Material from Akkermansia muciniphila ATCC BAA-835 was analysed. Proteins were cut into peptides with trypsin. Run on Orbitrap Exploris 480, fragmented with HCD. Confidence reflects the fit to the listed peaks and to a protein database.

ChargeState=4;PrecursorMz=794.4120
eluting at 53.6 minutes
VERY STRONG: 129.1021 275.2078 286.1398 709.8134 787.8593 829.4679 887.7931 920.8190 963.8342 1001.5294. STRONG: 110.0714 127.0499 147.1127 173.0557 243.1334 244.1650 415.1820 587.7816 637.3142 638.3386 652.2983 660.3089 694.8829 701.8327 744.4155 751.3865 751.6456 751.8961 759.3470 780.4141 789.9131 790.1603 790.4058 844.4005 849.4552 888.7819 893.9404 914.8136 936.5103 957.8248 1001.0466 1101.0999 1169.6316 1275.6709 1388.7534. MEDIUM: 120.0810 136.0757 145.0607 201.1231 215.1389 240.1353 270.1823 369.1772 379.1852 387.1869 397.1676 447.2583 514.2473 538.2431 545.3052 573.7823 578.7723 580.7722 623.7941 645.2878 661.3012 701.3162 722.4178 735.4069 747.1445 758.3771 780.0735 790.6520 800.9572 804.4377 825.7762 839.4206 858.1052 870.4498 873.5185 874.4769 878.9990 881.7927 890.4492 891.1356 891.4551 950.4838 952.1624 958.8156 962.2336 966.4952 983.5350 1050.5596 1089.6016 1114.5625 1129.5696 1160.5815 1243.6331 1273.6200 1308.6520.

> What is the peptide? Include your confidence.
GDLEVDAHHTVEDVGIVLGECIKNALGDKK, firm

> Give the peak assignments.
110.0714 H immonium; 129.1021 y1-H2O+; 145.0607 a2+; 147.1127 y1+; 173.0557 b2+; 201.1231 TV internal; 215.1389 LE-CO internal; 243.1334 LE internal; 270.1823 VGI internal; 275.2078 y2+; 286.1398 b3+; 387.1869 a4+; 397.1676 b4-H2O+; 415.1820 b4+; 447.2583 y4+; 514.2473 b5+; 538.2431 b10++; 545.3052 y10++; 578.7723 b11-H2O++; 587.7816 b11++; 638.3386 y12++; 652.2983 b12++; 694.8829 y13++; 709.8134 b13++; 735.4069 y14-H2O++; 744.4155 y14++; 759.3470 b14++; 780.0735 y22+++; 780.4141 y22+++ 13C; 787.8593 b15++; 789.9131 precursor-H2O++++; 790.1603 precursor-NH3++++; 790.4058 precursor-NH3++++ 13C; 790.6520 precursor-NH3++++ 13C2; 800.9572 y15++; 825.7762 y23+++; 829.4679 y16++; 844.4005 b16++; 849.4552 y24+++; 873.5185 y8+; 878.9990 y17++; 887.7931 y25+++; 893.9404 b17++; 920.8190 y26+++; 936.5103 y18++; 950.4838 b18++; 963.8342 y27+++; 1001.0466 y19++; 1001.5294 y28+++; 1050.5596 y20++; 1089.6016 y10+; 1101.0999 y21++; 1169.6316 y22++; 1275.6709 y12+; 1388.7534 y13+

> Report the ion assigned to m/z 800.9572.
Peak m/z 800.9572 -> y15++: the last 15 residues (IVLGECIKNALGDKK), charge 2+.

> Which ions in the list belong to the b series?
b2, b3, b4, b5, b10, b11, b12, b13, b14, b15, b16, b17 and b18.